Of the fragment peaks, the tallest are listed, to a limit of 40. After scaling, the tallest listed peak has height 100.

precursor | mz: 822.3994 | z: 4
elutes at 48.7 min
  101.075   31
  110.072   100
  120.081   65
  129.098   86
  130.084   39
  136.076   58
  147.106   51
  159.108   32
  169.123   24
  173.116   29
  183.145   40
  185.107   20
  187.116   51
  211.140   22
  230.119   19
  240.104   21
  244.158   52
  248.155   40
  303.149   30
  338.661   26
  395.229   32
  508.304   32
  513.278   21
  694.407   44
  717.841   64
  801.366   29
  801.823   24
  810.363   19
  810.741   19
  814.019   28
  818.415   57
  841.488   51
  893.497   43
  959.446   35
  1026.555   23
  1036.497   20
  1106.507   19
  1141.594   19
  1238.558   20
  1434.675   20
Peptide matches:
1) QQTQHAVEGDC[Carbamidomethyl]DIHVLK[Carboxymethyl]QDGQFSVLFTK (confidence 30%)
2) other (confidence 70%)
Fragment matches:
- immonium H, 110.072
- immonium F, 120.081
- y1-NH3, 130.084
- b5-H2O++, 303.149
- b6-H2O++, 338.661
- y3, 395.229
- y4, 508.304
- y6, 694.407
- b14-NH3++, 801.823
- b14++, 810.363
- y7, 841.488
- y9, 1026.555
- y10, 1141.594

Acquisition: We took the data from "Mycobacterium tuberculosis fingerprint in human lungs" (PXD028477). Organisms in this study: Homo sapiens and Mycobacterium tuberculosis H37Rv. The sample: material: exhaled breath condensate; extract: total protein, trypsin digest. The proteins underwent trypsin digestion. The instrument was Q Exactive HF-X.